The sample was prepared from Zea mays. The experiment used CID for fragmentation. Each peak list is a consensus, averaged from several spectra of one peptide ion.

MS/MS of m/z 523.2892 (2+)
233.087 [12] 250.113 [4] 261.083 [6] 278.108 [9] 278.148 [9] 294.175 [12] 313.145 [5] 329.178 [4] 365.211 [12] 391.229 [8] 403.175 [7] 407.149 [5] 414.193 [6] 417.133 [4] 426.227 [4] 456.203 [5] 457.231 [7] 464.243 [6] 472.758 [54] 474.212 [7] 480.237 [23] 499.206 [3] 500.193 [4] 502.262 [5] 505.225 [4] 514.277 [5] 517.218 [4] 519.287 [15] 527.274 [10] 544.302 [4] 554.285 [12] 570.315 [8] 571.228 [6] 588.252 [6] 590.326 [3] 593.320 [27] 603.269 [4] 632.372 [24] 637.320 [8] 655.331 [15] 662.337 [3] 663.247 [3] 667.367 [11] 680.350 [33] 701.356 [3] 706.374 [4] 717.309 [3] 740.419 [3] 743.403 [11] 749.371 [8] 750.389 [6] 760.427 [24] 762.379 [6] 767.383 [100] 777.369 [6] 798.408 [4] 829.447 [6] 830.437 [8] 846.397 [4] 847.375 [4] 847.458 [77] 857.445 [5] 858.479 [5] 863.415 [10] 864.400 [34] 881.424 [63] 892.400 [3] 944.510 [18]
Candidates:
* TPSQLQIMK [0.99]
Elemental formula: C45H80N12O14S
Monoisotopic mass: 1044.5638 Da
Matched intensity: 42%
Bonds covered: 7 of 8
Residues whose order the peaks leave open: M8-K9
Peak annotations:
278.148 → y2
313.145 → internal PSQ
329.178 → internal SQL
391.229 → y3
414.193 → b4
426.227 → internal PSQL
457.231 → internal SQLQ
464.243 → y8-NH3 2+
472.758 → y8 2+
502.262 → y4-NH3
514.277 → prec-H2O 2+
519.287 → y4
527.274 → b5
554.285 → internal PSQLQ
632.372 → y5
637.320 → b6-H2O
655.331 → b6
667.367 → internal PSQLQI
743.403 → y6-NH3
760.427 → y6
829.447 → y7-H2O
830.437 → y7-NH3
847.458 → y7
944.510 → y8